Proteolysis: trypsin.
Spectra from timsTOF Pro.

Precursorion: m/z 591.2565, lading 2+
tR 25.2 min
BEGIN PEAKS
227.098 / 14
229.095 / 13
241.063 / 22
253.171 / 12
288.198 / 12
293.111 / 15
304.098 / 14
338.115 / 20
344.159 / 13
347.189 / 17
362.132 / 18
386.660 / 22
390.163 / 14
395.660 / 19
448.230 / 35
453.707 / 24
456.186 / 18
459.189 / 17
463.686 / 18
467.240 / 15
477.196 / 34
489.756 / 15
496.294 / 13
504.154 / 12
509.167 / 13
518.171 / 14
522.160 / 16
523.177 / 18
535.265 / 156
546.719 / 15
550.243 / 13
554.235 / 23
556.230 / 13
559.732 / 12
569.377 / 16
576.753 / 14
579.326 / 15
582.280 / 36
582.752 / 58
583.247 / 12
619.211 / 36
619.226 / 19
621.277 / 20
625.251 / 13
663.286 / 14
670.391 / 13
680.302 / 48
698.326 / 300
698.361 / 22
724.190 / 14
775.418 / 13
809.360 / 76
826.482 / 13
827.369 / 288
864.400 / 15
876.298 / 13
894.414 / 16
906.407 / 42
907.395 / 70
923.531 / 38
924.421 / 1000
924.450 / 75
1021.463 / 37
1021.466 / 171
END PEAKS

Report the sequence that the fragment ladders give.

The 2+ precursor at m/z 591.2565 corresponds to a neutral mass of 1180.498 Da.

y series | from C-terminus | start H2O + H+ (19.018):
y2 288.198: +269.180 = a gap consistent with L/I + R
y3 448.230: +160.032 = C(+57.02)
y4 535.265: +87.035 = S
y5 698.326: +163.061 = Y
y6 827.369: +129.043 = E
y7 924.421: +97.052 = P
y8 1021.466: +97.045 = P
From the final y ion to the full peptide (MH+): 160.04 = C(+57.02)

Combined: C(+57.02)PPEYSC(+57.02)<269.180>. These steps give only the mass of each gap.

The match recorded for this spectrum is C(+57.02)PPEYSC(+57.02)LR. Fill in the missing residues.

269.180 Da is LR, whose residues add up to 269.185.
Its calculated mass is 1180.501 Da, and the precursor gives 1180.498.

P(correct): 99%
What each peak is:
mz,ion
288.198,y2
448.230,y3
535.265,y4
698.326,y5
827.369,y6
924.421,y7
1021.466,y8
809.360,y6-18
906.407,y7-18
907.395,y7-17
453.707,y7-18^2
876.298,b7-18
582.752,prec-17^2
293.111,internal EY
390.163,internal PEY
477.196,internal PEYS